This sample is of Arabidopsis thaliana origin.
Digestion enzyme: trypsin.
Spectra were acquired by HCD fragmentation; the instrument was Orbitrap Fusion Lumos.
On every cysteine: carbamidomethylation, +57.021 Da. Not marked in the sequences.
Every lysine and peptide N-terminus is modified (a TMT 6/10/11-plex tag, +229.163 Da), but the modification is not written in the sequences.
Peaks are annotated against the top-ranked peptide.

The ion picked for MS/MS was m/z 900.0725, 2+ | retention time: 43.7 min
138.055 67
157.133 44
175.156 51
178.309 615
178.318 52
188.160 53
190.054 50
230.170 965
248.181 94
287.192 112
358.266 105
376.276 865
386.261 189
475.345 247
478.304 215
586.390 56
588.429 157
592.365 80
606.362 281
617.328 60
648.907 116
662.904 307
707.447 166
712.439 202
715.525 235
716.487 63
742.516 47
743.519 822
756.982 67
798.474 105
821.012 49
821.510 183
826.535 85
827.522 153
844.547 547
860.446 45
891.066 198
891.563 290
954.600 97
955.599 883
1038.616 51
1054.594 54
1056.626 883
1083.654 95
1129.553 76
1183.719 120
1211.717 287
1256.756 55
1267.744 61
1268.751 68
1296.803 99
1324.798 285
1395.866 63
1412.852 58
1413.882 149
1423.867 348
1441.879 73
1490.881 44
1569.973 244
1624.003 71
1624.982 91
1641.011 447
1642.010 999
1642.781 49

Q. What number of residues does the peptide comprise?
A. Number of residues: 10.

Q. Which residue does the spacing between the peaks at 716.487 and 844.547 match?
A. They sit 128.060 apart, and that matches glutamine (Q) (residue mass 128.059).

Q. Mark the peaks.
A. y1 at 376.276, y2 at 475.345, y3 at 588.429, y4 at 716.487, y5 at 844.547, y7 at 1056.626, y8 at 1413.882, y8 2+ at 707.447, y9 2+ at 756.982, b1 at 287.192, b2 at 386.261, b3 at 743.519, b5 at 955.599, b5 2+ at 478.304, b6 at 1083.654, b7 at 1211.717, b7 2+ at 606.362, b8 at 1324.798, b8 2+ at 662.904, b9 at 1423.867, b9 2+ at 712.439, y5-NH3 at 827.522, y7-H2O at 1038.616, y8-H2O at 1395.866, a2 at 358.266, a3 at 715.525, a7 at 1183.719, a8 at 1296.803, precursor-H2O 2+ at 891.066, precursor-NH3 2+ at 891.563, cleaved tag at 230.170

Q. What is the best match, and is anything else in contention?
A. GVKPDQQLVK (confidence 99%)

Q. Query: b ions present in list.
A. b1, b2, b3, b5, b6, b7, b8 and b9.